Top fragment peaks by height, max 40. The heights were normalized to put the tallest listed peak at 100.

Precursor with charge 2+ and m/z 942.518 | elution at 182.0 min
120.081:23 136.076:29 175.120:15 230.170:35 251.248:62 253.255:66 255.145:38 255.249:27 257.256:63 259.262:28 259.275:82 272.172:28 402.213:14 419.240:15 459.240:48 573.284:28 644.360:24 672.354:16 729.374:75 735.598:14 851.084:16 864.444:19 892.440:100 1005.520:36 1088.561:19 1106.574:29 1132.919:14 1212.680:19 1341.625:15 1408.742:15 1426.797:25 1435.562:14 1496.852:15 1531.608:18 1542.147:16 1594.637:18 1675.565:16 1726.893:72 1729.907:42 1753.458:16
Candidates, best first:
1) [TMT6plex]-GGDNVGYITFVLFPR [0.99]
Chemical formula: C86[13C]4H135N20[15N]O23; Bond coverage: 10 of 14; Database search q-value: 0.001; Protein: Arp2/3 complex 34 kDa subunit (MGAL_10B049048, A0A8B6CTE1); Location: 216-230; Protein's organism: Mytilus galloprovincialis; Stretches of unproven order: G1-D3, F10-L12
Ions assigned:
120.081 23 immonium F
136.076 29 immonium Y
175.120 15 y1
230.170 35 whole tag
251.248 62 n/a
253.255 66 n/a
255.145 38 y2-NH3
255.249 27 n/a
257.256 63 n/a
259.262 28 n/a
259.275 82 n/a
272.172 28 y2
402.213 14 y3-NH3
419.240 15 y3
459.240 48 b3
573.284 28 b4
644.360 24 a5
672.354 16 b5
729.374 75 b6
735.598 14 n/a
851.084 16 n/a
864.444 19 a7
892.440 100 b7
1005.520 36 b8
1088.561 19 b9-H2O
1106.574 29 b9
1132.919 14 n/a
1212.680 19 y10
1341.625 15 n/a
1408.742 15 n/a
1426.797 25 n/a
1435.562 14 n/a
1496.852 15 n/a
1531.608 18 n/a
1542.147 16 n/a
1594.637 18 n/a
1675.565 16 n/a
1726.893 72 n/a
1729.907 42 n/a
1753.458 16 n/a

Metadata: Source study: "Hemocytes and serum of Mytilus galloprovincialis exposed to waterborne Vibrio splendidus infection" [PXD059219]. This sample is of Mytilus galloprovincialis origin. Sample details: run type: fraction series; material: hemocytes; tmt mix: 5 control and 5 Vibrio splendidus infected pools; fraction: high pH fraction 8. Proteins were digested with trypsin. The instrument in this experiment was LTQ Orbitrap Elite.